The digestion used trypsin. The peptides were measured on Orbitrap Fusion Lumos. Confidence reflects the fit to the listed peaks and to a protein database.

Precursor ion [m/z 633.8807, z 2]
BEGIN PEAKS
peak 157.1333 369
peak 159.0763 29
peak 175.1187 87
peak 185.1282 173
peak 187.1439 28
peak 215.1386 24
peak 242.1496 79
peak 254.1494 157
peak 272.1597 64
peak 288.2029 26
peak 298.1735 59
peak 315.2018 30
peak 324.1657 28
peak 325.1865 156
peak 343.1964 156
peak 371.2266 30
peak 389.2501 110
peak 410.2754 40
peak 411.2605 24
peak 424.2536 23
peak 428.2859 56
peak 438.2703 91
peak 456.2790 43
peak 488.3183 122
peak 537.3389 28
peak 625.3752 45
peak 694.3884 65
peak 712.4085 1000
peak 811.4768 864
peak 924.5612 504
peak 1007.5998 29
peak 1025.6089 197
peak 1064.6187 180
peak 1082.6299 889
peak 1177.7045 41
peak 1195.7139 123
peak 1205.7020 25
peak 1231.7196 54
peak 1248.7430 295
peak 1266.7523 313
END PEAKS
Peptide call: ALGTLVSHVTLR
Confidence: confident
Calculated mass: 1265.7456 Da; Mass error: +1.0 ppm; Intensity explained: 91%; Backbone bonds with an ion: 11 of 11; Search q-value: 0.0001; Measured neutral mass: 1265.747 Da; Residues whose order the peaks leave open: none
Peak labels: {"a(2)": 157.1333, "int GT": 159.0763, "y(1)": 175.1187, "b(2)": 185.1282, "int TL-CO": 187.1439, "int TL": 215.1386, "b(3)": 242.1496, "int LGT-H2O": 254.1494, "int LGT": 272.1597, "y(2)": 288.2029, "a(4)": 315.2018, "int VSH": 324.1657, "b(4)-H2O": 325.1865, "b(4)": 343.1964, "int GTLV": 371.2266, "y(3)": 389.2501, "a(5)": 428.2859, "b(5)-H2O": 438.2703, "b(5)": 456.2790, "y(4)": 488.3183, "b(6)-H2O": 537.3389, "y(5)": 625.3752, "y(6)": 712.4085, "y(7)": 811.4768, "y(8)": 924.5612, "y(9)-H2O": 1007.5998, "y(9)": 1025.6089, "y(10)-H2O": 1064.6187, "y(10)": 1082.6299, "y(11)-H2O": 1177.7045, "y(11)": 1195.7139, "parent": 1266.7523}